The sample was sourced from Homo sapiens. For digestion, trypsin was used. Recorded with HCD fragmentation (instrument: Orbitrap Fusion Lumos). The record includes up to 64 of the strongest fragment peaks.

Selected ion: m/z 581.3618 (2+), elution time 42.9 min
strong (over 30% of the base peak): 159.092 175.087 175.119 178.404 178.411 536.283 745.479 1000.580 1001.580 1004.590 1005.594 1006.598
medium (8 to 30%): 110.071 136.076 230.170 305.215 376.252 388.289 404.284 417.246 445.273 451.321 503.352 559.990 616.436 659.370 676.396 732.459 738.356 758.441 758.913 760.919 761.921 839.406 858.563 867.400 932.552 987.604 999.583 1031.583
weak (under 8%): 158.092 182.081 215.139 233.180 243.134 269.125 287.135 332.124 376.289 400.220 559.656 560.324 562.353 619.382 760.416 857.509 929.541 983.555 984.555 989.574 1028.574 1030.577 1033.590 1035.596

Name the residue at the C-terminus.
The residue is arginine (R).

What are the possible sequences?
(tmtpro)-VVLELER
Match probability: 99%

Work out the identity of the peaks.
158.092 = y1-NH3; 175.119 = y1; 287.135 = y2-NH3; 305.215 = whole tag; 376.289 = a1; 400.220 = y3-NH3; 404.284 = b1; 417.246 = y3; 503.352 = b2; 616.436 = b3; 659.370 = y5; 745.479 = b4; 758.441 = y6; 858.563 = b5; 987.604 = b6